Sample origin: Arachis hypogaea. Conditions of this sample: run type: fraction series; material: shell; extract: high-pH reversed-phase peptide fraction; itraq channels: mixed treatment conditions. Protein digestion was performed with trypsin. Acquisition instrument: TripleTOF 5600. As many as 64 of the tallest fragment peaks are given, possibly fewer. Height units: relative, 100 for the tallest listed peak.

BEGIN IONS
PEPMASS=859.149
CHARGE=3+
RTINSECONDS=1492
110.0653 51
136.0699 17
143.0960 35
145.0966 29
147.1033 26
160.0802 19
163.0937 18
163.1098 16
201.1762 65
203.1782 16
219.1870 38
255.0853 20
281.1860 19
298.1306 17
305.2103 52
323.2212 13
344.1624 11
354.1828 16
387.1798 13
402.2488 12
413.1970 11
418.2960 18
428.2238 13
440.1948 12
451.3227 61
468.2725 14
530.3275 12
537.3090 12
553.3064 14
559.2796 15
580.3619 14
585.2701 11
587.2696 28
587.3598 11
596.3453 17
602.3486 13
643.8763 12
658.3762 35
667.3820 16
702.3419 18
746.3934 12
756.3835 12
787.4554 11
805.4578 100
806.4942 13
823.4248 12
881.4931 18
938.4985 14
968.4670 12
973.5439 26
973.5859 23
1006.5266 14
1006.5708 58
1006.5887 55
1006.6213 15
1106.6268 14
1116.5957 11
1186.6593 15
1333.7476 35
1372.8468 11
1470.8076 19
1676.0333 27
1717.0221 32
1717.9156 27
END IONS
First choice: [+304.2054]-PGAGAFPAVNFHVPSQNEK[+304.2054]
Estimated confidence: 90%
Calculated mass: 2574.3804 Da; Share of listed intensity explained: 28%; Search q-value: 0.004; Observed mass: 2574.425 Da; Residues the ladder does not order: P1-A3, P7-A8, V9-N10, P14-N17
Explained peaks: y1 (451.3227) | b3 (530.3275) | y7++ (553.3064) | y2 (580.3619) | b4 (587.3598) | b5 (658.3762) | b6-H2O (787.4554) | b6 (805.4578) | b8 (973.5439) | y6 (1006.5708) | b10 (1186.6593) | b11 (1333.7476) | b12 (1470.8076)